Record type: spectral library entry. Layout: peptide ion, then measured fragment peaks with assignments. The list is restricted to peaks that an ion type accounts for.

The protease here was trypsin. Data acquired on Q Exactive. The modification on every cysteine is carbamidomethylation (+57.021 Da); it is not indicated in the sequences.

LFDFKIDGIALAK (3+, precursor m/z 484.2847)
101.108 ... 17 <immonium K>
120.081 ... 1000 <immonium F>
129.103 ... 923 <y1-H2O>
130.087 ... 144 <y1-NH3>
147.113 ... 184 <y1>
157.133 ... 25 <internal IA-CO>
171.113 ... 20 <internal GI>
185.129 ... 72 <internal IA>
200.141 ... 18 <y2-H2O>
218.150 ... 238 <y2>
233.165 ... 192 <a2>
235.108 ... 161 <internal FD-CO>
242.150 ... 45 <internal GIA>
261.161 ... 23 <b2>
263.104 ... 85 <internal FD>
276.170 ... 69 <internal FK>
286.141 ... 133 <internal IDG>
331.235 ... 76 <y3>
357.177 ... 134 <internal DGIA>
402.272 ... 83 <y4>
572.377 ... 69 <y6>
687.410 ... 156 <y7>
800.489 ... 155 <y8>
936.479 ... 32 <b8>
Conf.: very high

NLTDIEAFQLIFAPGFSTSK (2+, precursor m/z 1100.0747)
120.080 ... 150 <immonium F>
129.102 ... 22 <y1-H2O>
155.082 ... 35 <internal PG>
169.098 ... 21 <internal AP>
200.140 ... 207 <a2>
217.081 ... 36 <internal TD>
228.134 ... 223 <b2>
234.145 ... 28 <y2>
276.134 ... 53 <internal FQ>
302.150 ... 25 <internal PGF>
312.156 ... 63 <b3-NH3>
330.167 ... 27 <internal LTD>
335.194 ... 42 <y3>
347.171 ... 27 <internal AFQ>
422.225 ... 104 <y4>
426.192 ... 23 <b4-H2O>
444.208 ... 134 <b4>
557.290 ... 27 <b5>
626.315 ... 33 <y6>
705.355 ... 36 <y7-H2O>
723.366 ... 1000 <y7>
794.401 ... 256 <y8>
941.470 ... 100 <y9>
1054.557 ... 77 <y10>
1167.643 ... 41 <y11>
Conf.: very high